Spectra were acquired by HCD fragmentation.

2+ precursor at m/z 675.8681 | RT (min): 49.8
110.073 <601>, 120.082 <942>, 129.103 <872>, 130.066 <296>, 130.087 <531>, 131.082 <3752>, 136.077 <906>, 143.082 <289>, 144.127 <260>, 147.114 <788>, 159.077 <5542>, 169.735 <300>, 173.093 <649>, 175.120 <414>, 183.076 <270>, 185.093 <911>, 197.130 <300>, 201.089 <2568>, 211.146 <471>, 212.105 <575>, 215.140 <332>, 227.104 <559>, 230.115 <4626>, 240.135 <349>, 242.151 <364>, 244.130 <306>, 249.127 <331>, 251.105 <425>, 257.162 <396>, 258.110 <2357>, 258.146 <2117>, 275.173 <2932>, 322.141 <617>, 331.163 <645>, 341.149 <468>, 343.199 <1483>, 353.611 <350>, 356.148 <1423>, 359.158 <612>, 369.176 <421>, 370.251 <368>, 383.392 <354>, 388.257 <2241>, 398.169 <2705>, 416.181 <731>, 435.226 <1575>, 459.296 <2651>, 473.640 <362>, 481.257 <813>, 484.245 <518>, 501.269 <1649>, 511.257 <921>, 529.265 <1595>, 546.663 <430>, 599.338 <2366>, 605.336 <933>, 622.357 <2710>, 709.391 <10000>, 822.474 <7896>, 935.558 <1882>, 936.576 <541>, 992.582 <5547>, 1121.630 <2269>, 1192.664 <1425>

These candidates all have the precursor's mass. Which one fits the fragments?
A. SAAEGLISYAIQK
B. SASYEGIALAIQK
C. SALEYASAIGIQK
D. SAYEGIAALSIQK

Option A: SAAEGLISYAIQK.

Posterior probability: 99%
Interpreted peaks:
- 129.10: y1-H2O
- 130.09: y1-NH3
- 131.08: a2
- 136.08: imm(Y)
- 143.08: internal-AA
- 147.11: y1
- 159.08: b2
- 173.09: internal-AE-CO
- 183.08: internal-AE-H2O
- 201.09: internal-AE
- 212.11: b3-H2O
- 230.12: b3
- 242.15: internal-IQ
- 251.11: internal-SY
- 257.16: y2-H2O
- 258.11: internal-AEG
- 258.15: y2-NH3
- 275.17: y2
- 322.14: internal-SYA
- 331.16: a4
- 341.15: b4-H2O
- 359.16: b4
- 388.26: y3
- 398.17: b5-H2O
- 416.18: b5
- 435.23: internal-ISYA
- 459.30: y4
- 501.27: a6
- 511.26: b6-H2O
- 529.27: b6
- 605.34: y5-NH3
- 622.36: y5
- 709.39: y6
- 822.47: y7
- 935.56: y8
- 992.58: y9
- 1121.63: y10
- 1192.66: y11